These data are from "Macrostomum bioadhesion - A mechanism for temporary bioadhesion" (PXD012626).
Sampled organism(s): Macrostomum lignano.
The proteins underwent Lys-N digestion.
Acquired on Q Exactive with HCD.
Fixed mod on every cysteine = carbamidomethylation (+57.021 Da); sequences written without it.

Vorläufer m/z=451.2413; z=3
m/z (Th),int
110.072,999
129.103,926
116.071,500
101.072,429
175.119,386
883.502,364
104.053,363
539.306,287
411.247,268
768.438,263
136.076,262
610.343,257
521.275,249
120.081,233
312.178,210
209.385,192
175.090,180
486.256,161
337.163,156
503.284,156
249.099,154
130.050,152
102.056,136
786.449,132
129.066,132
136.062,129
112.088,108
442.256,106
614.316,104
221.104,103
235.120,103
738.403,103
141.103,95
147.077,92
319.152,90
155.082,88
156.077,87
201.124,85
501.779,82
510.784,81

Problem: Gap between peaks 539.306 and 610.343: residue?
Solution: Observed difference: 71.037. Matching residue: alanine (A). Residue mass: 71.037.

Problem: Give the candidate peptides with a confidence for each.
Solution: KEDLQQAQVHR, probability 0.99

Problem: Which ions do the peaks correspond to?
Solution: y1 (175.12), y2 (312.18), y3 (411.25), y4 (539.31), y5 (610.34), y6 (738.40), b4 (486.26), b5 (614.32), b4-NH3++ (235.12), Imm-Q (101.07), Imm-E (102.06), Imm-H (110.07), Imm-R-NH3 (112.09)

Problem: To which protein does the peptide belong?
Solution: Small ribosomal subunit protein uS10 (A0A1I8I2Q5), residues 180 to 190 (not unique: other genes encoding it, 3).